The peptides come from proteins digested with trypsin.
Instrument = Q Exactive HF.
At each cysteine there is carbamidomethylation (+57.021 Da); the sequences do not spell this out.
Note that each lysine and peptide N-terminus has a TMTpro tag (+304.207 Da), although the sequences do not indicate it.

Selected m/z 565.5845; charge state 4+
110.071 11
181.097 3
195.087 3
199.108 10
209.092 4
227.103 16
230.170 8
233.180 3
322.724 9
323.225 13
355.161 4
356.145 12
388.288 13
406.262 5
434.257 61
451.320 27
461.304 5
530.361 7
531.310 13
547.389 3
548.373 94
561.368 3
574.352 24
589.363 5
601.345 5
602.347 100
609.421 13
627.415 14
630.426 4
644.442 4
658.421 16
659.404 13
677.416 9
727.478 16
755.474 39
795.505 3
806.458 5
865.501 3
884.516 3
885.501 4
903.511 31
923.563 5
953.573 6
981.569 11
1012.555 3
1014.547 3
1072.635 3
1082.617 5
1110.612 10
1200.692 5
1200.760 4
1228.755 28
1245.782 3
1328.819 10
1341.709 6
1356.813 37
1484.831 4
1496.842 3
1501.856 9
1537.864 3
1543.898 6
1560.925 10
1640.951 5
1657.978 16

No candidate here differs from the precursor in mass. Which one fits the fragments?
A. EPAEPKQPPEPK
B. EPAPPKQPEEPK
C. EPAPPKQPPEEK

Option B, EPAPPKQPEEPK. Ion matches (b and y): 7 for A, 12 for B and 10 for C.

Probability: 99%
Assignments: 199.108 -> PE-CO internal; 209.092 -> PE-H2O internal; 227.103 -> PE internal; 355.161 -> QPE internal; 356.145 -> PEE internal; 406.262 -> a1; 434.257 -> b1; 451.320 -> y1; 530.361 -> y2-H2O; 531.310 -> b2; 548.373 -> y2; 561.368 -> KQ internal; 574.352 -> a3; 602.347 -> b3; 627.415 -> PPK internal; 658.421 -> PKQ internal; 659.404 -> y3-H2O; 677.416 -> y3; 755.474 -> PPKQ internal; 795.505 -> PAPPK internal; 806.458 -> y4; 884.516 -> PKQPE internal; 885.501 -> y5-H2O; 903.511 -> y5; 923.563 -> PAPPKQ internal; 981.569 -> PPKQPE internal; 1014.547 -> y6-NH3; 1200.760 -> a6; 1228.755 -> b6; 1328.819 -> a7; 1356.813 -> b7; 1543.898 -> y8-NH3; 1560.925 -> y8; 1640.951 -> y9-NH3; 1657.978 -> y9